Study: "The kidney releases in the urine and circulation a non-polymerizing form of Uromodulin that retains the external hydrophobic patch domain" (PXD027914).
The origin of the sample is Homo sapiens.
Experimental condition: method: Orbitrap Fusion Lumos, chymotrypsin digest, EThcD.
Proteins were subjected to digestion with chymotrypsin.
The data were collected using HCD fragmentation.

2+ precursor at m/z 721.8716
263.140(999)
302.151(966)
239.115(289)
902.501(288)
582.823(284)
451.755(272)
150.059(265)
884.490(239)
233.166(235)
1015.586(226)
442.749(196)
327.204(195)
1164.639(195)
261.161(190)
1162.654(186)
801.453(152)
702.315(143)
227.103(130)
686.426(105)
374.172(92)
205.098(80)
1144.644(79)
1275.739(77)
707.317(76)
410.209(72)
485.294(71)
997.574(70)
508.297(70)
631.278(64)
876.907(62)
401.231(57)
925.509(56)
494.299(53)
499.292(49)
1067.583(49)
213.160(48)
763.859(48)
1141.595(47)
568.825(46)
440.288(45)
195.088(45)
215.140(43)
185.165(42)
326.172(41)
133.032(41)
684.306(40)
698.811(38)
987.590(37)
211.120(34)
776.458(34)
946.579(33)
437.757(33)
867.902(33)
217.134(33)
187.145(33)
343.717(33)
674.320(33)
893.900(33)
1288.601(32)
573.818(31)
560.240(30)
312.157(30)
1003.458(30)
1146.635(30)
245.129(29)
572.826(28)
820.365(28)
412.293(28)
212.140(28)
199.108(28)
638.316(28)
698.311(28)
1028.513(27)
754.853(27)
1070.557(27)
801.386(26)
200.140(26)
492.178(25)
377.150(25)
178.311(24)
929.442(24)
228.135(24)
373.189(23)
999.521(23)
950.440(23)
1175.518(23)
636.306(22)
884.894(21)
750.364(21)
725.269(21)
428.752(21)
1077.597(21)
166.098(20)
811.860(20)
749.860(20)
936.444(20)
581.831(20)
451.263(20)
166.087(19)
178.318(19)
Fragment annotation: 205.098 y1 | 302.151 y2 | 373.189 y3 | 1003.458 y9 | 213.160 b2 | 327.204 b3 | 440.288 b4 | 999.521 b9 | 1070.557 b10 | 1141.595 b11 | 1077.597 b11-CH4SO | 185.165 a2 | 412.293 a4
Rank 1: VINLPLDSM(ox)AAPW, probability 98%
Chemical formula: C66H103N15O19S
Calculated mass: 1441.7275 Da
Error: +0.8 ppm
Cleavages seen: 7 of 12
From protein: N-acetylmuramoyl-L-alanine amidase (PGLYRP2, Q96PD5)
Taxon: Homo sapiens
Precursor neutral mass: 1441.729 Da
Residues whose order the peaks leave open: V1-I2, P5-M9